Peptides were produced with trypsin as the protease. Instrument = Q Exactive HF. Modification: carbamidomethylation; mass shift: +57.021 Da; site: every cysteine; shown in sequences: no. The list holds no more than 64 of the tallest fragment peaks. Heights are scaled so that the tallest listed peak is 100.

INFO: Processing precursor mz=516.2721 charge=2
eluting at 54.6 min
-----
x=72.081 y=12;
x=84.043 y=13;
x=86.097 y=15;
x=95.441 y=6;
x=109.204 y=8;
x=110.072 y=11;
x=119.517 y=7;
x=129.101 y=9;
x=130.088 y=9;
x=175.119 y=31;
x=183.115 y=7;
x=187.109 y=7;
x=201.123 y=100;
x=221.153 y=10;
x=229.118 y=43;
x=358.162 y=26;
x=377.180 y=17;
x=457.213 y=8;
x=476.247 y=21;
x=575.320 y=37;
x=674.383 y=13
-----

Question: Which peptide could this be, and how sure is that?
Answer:
- DLEVVVSDR (prob. 99%)

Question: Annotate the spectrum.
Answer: 72.081 -> immonium V, 86.097 -> immonium L/I, 175.119 -> y1, 187.109 -> int. VS, 201.123 -> a2, 229.118 -> b2, 358.162 -> b3, 377.180 -> y3, 476.247 -> y4, 575.320 -> y5, 674.383 -> y6

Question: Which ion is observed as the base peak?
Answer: The peak at m/z 201.123 comes from a2, that is, the first 2 residues (DL), charge 1+, minus CO.

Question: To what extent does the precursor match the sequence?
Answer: m/z calculated: 516.2720. Resulting error: +0.2 ppm.